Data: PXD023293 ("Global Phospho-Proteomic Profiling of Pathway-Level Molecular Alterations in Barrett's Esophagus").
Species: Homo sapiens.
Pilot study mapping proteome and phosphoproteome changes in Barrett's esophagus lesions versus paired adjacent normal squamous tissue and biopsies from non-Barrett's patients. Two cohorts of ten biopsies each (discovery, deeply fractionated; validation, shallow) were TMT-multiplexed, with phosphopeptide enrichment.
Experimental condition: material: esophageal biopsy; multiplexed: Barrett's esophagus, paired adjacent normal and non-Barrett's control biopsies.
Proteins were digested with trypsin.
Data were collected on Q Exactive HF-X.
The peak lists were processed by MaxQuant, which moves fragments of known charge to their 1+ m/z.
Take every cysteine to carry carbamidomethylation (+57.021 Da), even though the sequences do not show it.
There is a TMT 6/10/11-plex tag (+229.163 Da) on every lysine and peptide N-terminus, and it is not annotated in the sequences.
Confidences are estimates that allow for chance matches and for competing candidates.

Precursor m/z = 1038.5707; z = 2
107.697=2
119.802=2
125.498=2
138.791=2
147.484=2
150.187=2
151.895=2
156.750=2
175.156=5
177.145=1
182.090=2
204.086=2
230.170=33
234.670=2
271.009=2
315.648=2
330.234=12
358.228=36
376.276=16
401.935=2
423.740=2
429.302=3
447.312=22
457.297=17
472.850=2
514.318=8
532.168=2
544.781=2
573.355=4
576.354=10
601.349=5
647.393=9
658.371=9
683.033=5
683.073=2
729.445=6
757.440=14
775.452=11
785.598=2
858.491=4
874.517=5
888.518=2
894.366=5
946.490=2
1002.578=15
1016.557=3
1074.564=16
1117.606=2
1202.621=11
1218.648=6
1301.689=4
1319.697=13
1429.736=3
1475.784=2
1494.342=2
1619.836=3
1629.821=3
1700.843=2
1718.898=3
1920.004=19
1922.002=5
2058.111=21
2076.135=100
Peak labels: 376.276 y1; 447.312 y2; 576.354 y3; 647.393 y4; 775.452 y5; 874.517 y6; 1002.578 y7; 1117.606 y8; 1218.648 y9; 1319.697 y10; 1475.784 y12; 1619.836 y14; 1718.898 y15; 358.228 b1; 457.297 b2; 514.318 b3; 601.349 b4; 658.371 b5; 757.440 b6; 858.491 b7; 1074.564 b9; 1202.621 b10; 1301.689 b11; 1429.736 b12; 1629.821 b14; 330.234 a1; 429.302 a2; 573.355 a4; 729.445 a6; 2076.135 prec; 230.170 tag ion
ID: QVGSGVTTDQVQAEAK
Match confidence: 99%
Modified residues: only the fixed ones
Molecular formula: C82[13C]8H152N22[15N]2O31
Monoisotopic mass: 2075.1264 Da
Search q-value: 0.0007
Measured neutral mass: 2075.127 Da